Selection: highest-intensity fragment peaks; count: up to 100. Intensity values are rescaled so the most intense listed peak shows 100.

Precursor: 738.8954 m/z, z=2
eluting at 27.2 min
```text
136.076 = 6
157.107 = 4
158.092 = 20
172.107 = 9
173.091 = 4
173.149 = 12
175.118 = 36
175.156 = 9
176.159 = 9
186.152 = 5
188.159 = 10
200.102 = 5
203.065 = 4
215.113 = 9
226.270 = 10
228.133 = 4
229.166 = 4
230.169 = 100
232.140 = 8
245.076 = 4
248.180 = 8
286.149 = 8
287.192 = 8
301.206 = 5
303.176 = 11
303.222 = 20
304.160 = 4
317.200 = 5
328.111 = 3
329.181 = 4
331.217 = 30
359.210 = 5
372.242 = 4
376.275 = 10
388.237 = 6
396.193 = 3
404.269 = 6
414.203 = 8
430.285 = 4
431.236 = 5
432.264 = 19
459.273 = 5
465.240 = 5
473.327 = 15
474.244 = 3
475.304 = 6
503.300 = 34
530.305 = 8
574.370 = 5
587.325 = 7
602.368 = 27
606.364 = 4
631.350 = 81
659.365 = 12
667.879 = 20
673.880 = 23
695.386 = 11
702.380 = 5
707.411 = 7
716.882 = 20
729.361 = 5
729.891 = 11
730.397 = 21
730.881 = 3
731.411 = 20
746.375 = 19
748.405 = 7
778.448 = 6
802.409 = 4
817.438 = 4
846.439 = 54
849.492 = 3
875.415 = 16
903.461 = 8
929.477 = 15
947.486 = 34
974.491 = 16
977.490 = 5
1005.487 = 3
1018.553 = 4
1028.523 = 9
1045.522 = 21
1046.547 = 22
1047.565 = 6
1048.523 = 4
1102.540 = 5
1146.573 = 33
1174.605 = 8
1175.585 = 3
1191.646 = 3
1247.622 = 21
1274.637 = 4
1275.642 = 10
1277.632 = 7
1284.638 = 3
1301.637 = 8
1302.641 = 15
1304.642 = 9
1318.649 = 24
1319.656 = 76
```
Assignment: (tmt)-TTAVEDTVQAGR - confident
Modifications: a TMT 6/10/11-plex tag on the N-terminus | Elemental formula: C58[13C]4H106N17[15N]O23 | Precursor mass error: -1.4 ppm | Intensity explained: 57% | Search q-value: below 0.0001 | Order not shown by the fragments: none
Peak identities:
157.11,y_1-H2O
158.09,y_1-NH3
172.11,int(QA-CO)
173.09,int(TA)
175.12,y_1
200.10,int(QA)
215.11,y_2-NH3
228.13,int(VQ)
230.17,cleaved tag
232.14,y_2
245.08,int(ED)
286.15,y_3-NH3
303.18,y_3
303.22,a_1
329.18,int(TVQ)
331.22,b_1
404.27,a_2
431.24,y_4
432.26,b_2
475.30,a_3
503.30,b_3
530.31,y_5
602.37,b_4
631.35,y_6
729.89,p-H2O++
731.41,b_5
746.38,y_7
846.44,b_6
875.42,y_8
929.48,b_7-H2O
947.49,b_7
974.49,y_9
1018.55,a_8
1045.52,y_10
1046.55,b_8
1146.57,y_11
1174.61,b_9

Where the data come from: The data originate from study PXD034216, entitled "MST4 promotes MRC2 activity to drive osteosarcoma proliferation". Organism of origin: Homo sapiens. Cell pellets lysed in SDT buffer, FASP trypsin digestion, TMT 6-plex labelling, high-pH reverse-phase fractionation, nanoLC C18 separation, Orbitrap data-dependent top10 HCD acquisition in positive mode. Conditions of this sample: strain: SaOS-2; material: osteosarcoma cells; tmt mix: MST4 overexpression and empty vector control, three replicates each. Digestion enzyme: trypsin. How were the spectra acquired? On Orbitrap Fusion, using HCD.